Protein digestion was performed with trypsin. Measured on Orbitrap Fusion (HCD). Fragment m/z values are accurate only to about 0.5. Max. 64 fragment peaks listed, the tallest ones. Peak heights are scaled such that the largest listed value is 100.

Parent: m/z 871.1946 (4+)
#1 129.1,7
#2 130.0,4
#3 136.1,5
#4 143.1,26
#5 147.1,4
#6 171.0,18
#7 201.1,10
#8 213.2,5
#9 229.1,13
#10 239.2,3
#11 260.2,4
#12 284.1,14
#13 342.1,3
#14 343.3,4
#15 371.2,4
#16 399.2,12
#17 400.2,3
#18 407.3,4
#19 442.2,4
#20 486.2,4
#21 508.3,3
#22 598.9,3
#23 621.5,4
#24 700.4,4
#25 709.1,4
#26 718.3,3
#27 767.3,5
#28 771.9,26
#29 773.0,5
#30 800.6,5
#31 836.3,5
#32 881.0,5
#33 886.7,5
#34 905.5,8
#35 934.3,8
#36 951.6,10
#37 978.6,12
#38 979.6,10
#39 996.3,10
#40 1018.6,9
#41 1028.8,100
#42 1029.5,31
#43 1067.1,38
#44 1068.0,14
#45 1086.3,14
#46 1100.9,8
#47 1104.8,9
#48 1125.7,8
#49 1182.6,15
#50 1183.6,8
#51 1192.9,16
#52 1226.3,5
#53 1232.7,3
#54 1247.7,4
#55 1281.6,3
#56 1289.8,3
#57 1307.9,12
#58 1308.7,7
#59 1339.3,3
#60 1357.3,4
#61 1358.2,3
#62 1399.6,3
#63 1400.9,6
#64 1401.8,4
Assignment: GLIDPGESVYEAANRELKEEVGFGANDLTFLK - near certain
Modified residues: none | Explained intensity: 58% | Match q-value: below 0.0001 | Residues whose order the peaks leave open: G1-L2, G6-E7, V9-Y10, E11-E20, G24-D27
Ion assignments: 129.1 is y1-H2O, 136.1 is immonium Y, 143.1 is a2, 147.1 is y1, 171.0 is b2, 260.2 is y2, 284.1 is b3, 371.2 is a4, 399.2 is b4, 400.2 is b4 isotope, 407.3 is y3, 508.3 is y4, 621.5 is y5, 718.3 is y6-H2O, 905.5 is y24^3+, 978.6 is y9, 996.3 is y27^3+, 1028.8 is y28^3+, 1067.1 is y29^3+, 1100.9 is b20^2+, 1104.8 is y30^3+, 1125.7 is y10, 1182.6 is y11, 1183.6 is y11 isotope, 1226.3 is y22^2+, 1281.6 is y12, 1307.9 is y23^2+ or b25-H2O^2+, 1357.3 is y24^2+, 1399.6 is b14-NH3, 1400.9 is y25^2+